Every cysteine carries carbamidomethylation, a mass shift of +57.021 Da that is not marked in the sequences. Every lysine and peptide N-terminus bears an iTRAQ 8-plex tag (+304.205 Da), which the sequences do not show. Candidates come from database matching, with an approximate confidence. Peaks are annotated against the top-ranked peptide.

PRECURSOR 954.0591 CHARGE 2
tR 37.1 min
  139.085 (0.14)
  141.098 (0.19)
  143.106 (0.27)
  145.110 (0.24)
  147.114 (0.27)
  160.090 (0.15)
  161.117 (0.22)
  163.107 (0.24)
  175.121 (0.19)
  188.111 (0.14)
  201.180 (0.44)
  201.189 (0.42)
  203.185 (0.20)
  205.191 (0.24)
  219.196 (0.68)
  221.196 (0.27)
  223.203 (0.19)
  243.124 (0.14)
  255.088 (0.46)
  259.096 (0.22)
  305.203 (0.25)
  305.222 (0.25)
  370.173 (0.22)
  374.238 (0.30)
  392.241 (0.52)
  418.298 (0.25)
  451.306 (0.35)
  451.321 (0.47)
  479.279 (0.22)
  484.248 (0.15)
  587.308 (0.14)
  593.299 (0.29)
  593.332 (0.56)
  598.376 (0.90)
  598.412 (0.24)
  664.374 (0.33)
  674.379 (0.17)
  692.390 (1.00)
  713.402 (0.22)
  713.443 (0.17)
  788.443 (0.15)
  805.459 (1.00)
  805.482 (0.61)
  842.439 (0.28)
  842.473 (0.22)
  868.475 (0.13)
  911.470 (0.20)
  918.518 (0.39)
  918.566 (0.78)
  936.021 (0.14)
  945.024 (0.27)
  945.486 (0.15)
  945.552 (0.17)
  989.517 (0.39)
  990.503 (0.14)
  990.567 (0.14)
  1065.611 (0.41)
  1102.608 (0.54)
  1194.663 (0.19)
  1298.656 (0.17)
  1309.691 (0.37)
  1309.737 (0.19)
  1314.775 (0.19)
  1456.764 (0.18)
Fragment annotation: 392.241: b1; 451.321: y1; 479.279: b2; 598.376: y2; 674.379: b4-H2O; 692.390: b4; 713.402: y3; 788.443: b5-NH3; 805.482: b5; 918.566: b6; 945.024: precursor-H2O^2; 989.517: y5; 1065.611: b7; 1102.608: y6; 1194.663: b8; 1309.691: b9; 1314.775: y8; 1456.764: b10
Ranking:
  SSNVLIFEDFK (very strong, 99%)
Modifications: only the fixed ones | Share of listed intensity explained: 38% | Order taken from the database: none

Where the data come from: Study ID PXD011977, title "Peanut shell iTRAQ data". Source organism: Arachis hypogaea. Sample details: run type: fraction series; material: shell; extract: high-pH reversed-phase peptide fraction; itraq channels: mixed treatment conditions. The protease used was trypsin. Measurements were performed with TripleTOF 5600 as the instrument.